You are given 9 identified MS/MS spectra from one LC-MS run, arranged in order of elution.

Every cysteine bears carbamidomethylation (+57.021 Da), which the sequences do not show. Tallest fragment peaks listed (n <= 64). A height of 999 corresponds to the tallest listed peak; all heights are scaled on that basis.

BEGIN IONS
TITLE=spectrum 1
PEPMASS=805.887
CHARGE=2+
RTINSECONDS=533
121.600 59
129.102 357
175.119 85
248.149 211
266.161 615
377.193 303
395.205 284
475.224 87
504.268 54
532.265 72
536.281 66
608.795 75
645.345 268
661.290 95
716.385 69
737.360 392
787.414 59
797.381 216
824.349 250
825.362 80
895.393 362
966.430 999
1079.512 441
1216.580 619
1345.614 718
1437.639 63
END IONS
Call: HKEHIAAYGEGNER, probability 0.99
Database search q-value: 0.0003
Peak labels: 175.119 y(1), 248.149 b(2)-18, 266.161 b(2), 377.193 b(3)-18, 395.205 b(3), 475.224 y(4), 504.268 a(4), 532.265 b(4), 608.795 y(11)^2+, 645.345 b(5), 661.290 y(6), 716.385 b(6), 737.360 y(13)^2+, 787.414 b(7), 797.381 precursor-17^2+, 824.349 y(7), 895.393 y(8), 966.430 y(9), 1079.512 y(10), 1216.580 y(11), 1345.614 y(12)

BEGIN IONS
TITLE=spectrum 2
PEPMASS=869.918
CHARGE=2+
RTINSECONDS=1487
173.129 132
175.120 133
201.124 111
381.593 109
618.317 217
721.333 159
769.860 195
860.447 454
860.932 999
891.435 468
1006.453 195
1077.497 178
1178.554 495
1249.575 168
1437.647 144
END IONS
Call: SLTTSATADGIEECRK, probability 0.99
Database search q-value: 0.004
Peak labels: 173.129 a(2), 201.124 b(2), 721.333 y(5), 769.860 y(14)^2+, 891.435 y(7), 1006.453 y(8), 1077.497 y(9), 1178.554 y(10), 1249.575 y(11), 1437.647 y(13)

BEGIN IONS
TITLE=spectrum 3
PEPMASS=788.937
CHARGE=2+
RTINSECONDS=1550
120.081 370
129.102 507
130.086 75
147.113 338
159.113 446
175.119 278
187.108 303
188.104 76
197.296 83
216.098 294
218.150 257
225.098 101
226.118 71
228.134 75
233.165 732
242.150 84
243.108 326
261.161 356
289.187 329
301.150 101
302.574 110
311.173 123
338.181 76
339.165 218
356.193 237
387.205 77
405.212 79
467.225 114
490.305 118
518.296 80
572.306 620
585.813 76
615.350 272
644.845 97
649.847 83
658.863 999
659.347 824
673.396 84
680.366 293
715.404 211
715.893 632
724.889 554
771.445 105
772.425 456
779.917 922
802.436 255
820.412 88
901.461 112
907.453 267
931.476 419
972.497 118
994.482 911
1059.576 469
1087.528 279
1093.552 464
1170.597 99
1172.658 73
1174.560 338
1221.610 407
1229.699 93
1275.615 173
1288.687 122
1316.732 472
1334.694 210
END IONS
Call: FLSGLKEERVEAAK, probability 0.99
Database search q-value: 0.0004
Peak labels: 120.081 imm(F), 129.102 y(1)-18, 130.086 y(1)-17, 147.113 y(1), 218.150 y(2), 233.165 a(2), 261.161 b(2), 289.187 y(3), 387.205 b(4)-18, 405.212 b(4), 490.305 a(5), 518.296 b(5), 615.350 y(11)^2+, 644.845 b(11)^2+, 649.847 y(12)-18^2+, 658.863 y(12)^2+, 673.396 y(6), 680.366 b(12)^2+, 715.404 y(13)^2+, 715.893 b(13)^2+, 802.436 y(7), 931.476 y(8), 1059.576 y(9), 1172.658 y(10), 1229.699 y(11), 1288.687 b(11), 1316.732 y(12)

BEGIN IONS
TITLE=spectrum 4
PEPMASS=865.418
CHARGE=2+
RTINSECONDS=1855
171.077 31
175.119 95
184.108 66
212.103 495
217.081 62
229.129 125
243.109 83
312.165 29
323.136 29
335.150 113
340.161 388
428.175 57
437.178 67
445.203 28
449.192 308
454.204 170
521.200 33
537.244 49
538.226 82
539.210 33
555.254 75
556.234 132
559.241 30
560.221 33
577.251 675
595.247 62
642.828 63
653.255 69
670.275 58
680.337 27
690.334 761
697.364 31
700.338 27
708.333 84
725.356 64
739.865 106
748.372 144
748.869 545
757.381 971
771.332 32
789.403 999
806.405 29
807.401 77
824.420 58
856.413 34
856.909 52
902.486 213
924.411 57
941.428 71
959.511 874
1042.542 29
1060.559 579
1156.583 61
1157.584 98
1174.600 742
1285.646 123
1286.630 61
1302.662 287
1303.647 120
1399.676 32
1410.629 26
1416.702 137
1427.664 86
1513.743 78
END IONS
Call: TDPNQNTGIVIQNCR, probability 0.99
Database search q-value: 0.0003
Peak labels: 175.119 y(1), 184.108 int PN-28, 212.103 int PN, 217.081 b(2), 243.109 int NQ, 335.150 y(2), 340.161 int PNQ, 428.175 b(4), 449.192 y(3), 454.204 int PNQN, 538.226 b(5)-18, 539.210 b(5)-17, 555.254 int PNQNT, 556.234 b(5), 559.241 y(4)-18, 560.221 y(4)-17, 577.251 y(4), 642.828 y(11)-18^2+, 653.255 b(6)-17, 670.275 b(6), 690.334 y(5), 700.338 y(12)-17^2+, 748.372 y(13)-18^2+, 748.869 y(13)-17^2+, 757.381 y(13)^2+, 771.332 b(7), 789.403 y(6), 856.413 precursor-18^2+, 856.909 precursor-17^2+, 902.486 y(7), 924.411 b(9)-17, 941.428 b(9), 959.511 y(8), 1042.542 y(9)-18, 1060.559 y(9), 1156.583 y(10)-18, 1157.584 y(10)-17, 1174.600 y(10), 1285.646 y(11)-17, 1302.662 y(11), 1399.676 y(12)-17, 1416.702 y(12), 1513.743 y(13)

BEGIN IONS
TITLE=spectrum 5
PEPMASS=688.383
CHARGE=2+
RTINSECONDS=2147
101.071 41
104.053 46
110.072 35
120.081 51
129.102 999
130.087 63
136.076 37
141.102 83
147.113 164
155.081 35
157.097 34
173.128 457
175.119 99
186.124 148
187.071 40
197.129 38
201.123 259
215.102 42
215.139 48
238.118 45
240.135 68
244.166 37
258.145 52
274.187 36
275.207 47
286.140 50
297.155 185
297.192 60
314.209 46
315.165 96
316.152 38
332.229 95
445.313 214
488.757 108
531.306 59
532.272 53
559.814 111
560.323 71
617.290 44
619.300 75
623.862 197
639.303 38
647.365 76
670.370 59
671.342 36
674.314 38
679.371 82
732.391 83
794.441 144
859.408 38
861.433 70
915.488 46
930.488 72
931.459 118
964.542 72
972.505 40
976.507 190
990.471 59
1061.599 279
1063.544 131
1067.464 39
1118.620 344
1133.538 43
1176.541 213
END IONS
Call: [Acetyl]-SKGPGLFSDIGKK, probability 0.99
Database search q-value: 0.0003
Peak labels: 120.081 imm(F), 129.102 y(1)-18, 130.087 y(1)-17, 147.113 y(1), 240.135 b(2)-18, 258.145 b(2), 275.207 y(2), 286.140 int DIG, 297.155 b(3)-18, 315.165 b(3), 316.152 int SDI, 332.229 y(3), 445.313 y(4), 531.306 y(10)^2+, 559.814 y(11)^2+, 617.290 int PGLFSD, 623.862 y(12)^2+, 679.371 precursor-18^2+, 794.441 y(7), 931.459 b(9), 964.542 y(9), 1061.599 y(10), 1118.620 y(11)

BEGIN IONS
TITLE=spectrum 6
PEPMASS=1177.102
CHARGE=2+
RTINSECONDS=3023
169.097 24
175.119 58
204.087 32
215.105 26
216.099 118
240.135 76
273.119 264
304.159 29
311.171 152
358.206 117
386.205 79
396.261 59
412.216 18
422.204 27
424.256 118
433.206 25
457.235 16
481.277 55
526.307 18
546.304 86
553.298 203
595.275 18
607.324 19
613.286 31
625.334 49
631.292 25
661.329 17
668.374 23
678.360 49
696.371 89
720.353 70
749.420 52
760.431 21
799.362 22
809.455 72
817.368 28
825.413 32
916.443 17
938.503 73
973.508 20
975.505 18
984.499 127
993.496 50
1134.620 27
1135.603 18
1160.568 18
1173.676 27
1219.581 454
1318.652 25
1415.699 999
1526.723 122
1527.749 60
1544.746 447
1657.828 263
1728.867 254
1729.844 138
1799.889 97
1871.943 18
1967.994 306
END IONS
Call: SQGLPAAAIEPVPESSVSTVEER, probability 0.99
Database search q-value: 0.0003
Peak labels: 169.097 int PA, 175.119 y(1), 216.099 b(2), 240.135 int PAA, 273.119 b(3), 304.159 y(2), 311.171 int PAAA, 358.206 a(4), 386.205 b(4), 424.256 int PAAAI, 433.206 y(3), 553.298 int PAAAIE, 607.324 b(7)-18, 625.334 b(7), 668.374 a(8), 678.360 b(8)-18, 696.371 b(8), 720.353 y(6), 809.455 b(9), 938.503 b(10), 975.505 y(19)-18^2+, 984.499 y(19)^2+, 993.496 y(9), 1134.620 b(12), 1219.581 y(11), 1318.652 y(12), 1415.699 y(13), 1526.723 y(14)-18, 1544.746 y(14), 1657.828 y(15), 1728.867 y(16), 1799.889 y(17), 1967.994 y(19)

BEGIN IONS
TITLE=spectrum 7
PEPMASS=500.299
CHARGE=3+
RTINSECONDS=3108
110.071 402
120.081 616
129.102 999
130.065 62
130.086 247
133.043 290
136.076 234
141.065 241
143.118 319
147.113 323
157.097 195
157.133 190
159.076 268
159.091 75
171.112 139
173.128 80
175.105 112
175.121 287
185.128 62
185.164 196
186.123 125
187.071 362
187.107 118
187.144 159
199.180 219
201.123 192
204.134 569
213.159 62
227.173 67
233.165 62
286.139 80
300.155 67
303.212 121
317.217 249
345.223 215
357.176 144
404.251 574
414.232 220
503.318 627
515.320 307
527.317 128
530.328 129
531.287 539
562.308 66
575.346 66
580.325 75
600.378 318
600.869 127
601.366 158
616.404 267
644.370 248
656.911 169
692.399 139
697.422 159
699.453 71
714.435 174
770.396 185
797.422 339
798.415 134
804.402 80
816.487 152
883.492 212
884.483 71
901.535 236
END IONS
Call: ADIGIKDGLIVSIGK, probability 0.99
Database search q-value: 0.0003
Peak labels: 129.102 y(1)-18, 130.086 y(1)-17, 147.113 y(1), 159.076 a(2), 186.123 y(2)-18, 187.071 b(2), 187.107 y(2)-17, 204.134 y(2), 286.139 int DIG, 300.155 b(3), 317.217 y(3), 357.176 b(4), 404.251 y(4), 414.232 int GIKD, 503.318 y(5), 515.320 y(10)^2+, 600.378 y(12)^2+, 616.404 y(6), 656.911 y(13)^2+, 714.435 y(14)^2+, 770.396 b(8), 883.492 b(9), 901.535 y(9)

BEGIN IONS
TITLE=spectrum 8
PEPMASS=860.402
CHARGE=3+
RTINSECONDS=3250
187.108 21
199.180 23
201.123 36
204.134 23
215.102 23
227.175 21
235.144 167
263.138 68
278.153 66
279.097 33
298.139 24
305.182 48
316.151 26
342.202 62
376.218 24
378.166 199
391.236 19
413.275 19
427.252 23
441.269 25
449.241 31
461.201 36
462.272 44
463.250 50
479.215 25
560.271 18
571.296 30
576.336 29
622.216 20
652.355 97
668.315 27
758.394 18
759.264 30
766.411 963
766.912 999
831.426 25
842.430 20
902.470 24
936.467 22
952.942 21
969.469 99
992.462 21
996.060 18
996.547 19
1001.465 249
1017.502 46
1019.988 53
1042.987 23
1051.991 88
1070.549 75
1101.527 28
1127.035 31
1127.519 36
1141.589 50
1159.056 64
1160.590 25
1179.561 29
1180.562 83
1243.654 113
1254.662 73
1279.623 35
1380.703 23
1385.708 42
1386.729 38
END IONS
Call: VYDVTPFM[Oxidation]DDHPGGDEVLLSATGK, probability 0.99
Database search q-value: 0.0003
Peak labels: 187.108 y(2)-17, 204.134 y(2), 235.144 a(2), 263.138 b(2), 298.139 int DVT-18, 305.182 y(3), 316.151 int DVT, 342.202 int EVL, 376.218 y(4), 378.166 b(3), 413.275 int VLLS, 463.250 y(5), 479.215 int YDVT, 560.271 b(5)-18, 576.336 y(6), 622.216 int PFM[Oxidation]DD, 952.942 y(18)^2+, 969.469 y(19)-64^2+, 992.462 y(19)-18^2+, 1001.465 y(19)^2+, 1019.988 y(20)-64^2+, 1042.987 y(20)-18^2+, 1051.991 y(20)^2+, 1101.527 y(21)^2+, 1243.654 y(13), 1380.703 y(14)

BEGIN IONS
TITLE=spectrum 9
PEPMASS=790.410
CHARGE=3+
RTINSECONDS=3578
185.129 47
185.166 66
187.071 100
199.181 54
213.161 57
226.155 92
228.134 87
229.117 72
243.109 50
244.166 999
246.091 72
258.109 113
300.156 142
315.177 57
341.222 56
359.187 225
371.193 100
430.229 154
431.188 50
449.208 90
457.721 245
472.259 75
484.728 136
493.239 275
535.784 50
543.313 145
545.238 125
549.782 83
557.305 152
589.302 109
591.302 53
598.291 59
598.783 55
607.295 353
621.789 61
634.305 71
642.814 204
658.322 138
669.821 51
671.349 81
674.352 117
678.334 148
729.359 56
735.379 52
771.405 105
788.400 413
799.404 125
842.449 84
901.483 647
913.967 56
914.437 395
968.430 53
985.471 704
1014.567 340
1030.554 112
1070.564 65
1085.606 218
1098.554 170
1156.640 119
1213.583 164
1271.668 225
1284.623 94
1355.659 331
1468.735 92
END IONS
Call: ASRLENQDAIDAAIINMLADPK, probability 0.99
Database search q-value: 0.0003
Peak labels: 185.129 int AI, 187.071 int DA, 226.155 y(2)-18, 228.134 int IN, 229.117 int ID, 243.109 int NQ, 244.166 y(2), 246.091 int NM, 258.109 int DAA, 300.156 int DAI, 315.177 b(3), 341.222 int IIN, 371.193 int AIDA, 430.229 y(4), 449.208 b(8)-17^2+, 457.721 b(8)^2+, 472.259 int IINM, 484.728 b(9)-17^2+, 493.239 b(9)^2+, 543.313 y(5), 549.782 b(10)^2+, 557.305 b(5), 598.291 b(11)-18^2+, 598.783 b(11)-17^2+, 607.295 b(11)^2+, 634.305 b(12)-17^2+, 642.814 b(12)^2+, 669.821 b(13)-17^2+, 671.349 b(6), 674.352 y(6), 678.334 b(13)^2+, 788.400 y(7), 799.404 b(7), 901.483 y(8), 913.967 b(17)^2+, 914.437 b(8), 985.471 b(9), 1014.567 y(9), 1070.564 a(10), 1085.606 y(10), 1098.554 b(10), 1156.640 y(11), 1213.583 b(11), 1271.668 y(12), 1284.623 b(12), 1355.659 b(13), 1468.735 b(14)

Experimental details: Protease used: trypsin. Mass spectrometer: Q Exactive HF.